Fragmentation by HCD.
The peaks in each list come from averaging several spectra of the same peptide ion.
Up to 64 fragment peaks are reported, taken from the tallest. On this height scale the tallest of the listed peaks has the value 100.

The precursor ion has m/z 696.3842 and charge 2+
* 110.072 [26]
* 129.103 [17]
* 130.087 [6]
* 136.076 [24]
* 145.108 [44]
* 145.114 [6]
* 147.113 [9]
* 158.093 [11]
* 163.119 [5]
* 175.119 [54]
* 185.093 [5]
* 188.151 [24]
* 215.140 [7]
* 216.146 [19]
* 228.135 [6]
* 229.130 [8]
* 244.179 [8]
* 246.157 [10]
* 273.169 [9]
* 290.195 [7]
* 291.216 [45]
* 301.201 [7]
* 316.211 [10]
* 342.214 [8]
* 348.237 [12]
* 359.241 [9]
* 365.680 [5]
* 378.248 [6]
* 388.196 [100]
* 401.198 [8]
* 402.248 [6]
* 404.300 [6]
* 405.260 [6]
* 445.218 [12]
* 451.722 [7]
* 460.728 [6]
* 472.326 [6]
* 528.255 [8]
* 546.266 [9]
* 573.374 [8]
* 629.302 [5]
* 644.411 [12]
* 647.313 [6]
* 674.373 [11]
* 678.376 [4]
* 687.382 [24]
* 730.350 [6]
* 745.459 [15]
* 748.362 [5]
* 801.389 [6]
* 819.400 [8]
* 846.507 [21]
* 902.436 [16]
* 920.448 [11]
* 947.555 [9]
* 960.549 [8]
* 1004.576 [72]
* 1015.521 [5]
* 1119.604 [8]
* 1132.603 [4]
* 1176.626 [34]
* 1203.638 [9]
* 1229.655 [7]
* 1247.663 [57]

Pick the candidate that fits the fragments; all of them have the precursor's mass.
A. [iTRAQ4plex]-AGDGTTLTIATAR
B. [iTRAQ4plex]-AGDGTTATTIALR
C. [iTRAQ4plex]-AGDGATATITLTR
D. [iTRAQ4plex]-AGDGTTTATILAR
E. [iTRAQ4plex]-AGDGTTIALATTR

Option D, [iTRAQ4plex]-AGDGTTTATILAR.

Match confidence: confident
Identified fragments:
mz,ion
175.12,y1
246.16,y2
359.24,y3
472.33,y4
573.37,y5
644.41,y6
745.46,y7
846.51,y8
947.56,y9
1004.58,y10
1119.60,y11
1176.63,y12
216.15,b1
273.17,b2
388.20,b3
445.22,b4
546.27,b5
647.31,b6
748.36,b7
819.40,b8
920.45,b9
158.09,y1-NH3
229.13,y2-NH3
342.21,y3-NH3
528.26,b5-H2O
629.30,b6-H2O
730.35,b7-H2O
801.39,b8-H2O
902.44,b9-H2O
1015.52,b10-H2O
188.15,a1
687.38,p-H2O^2+
215.14,int. TI
145.11,cleaved tag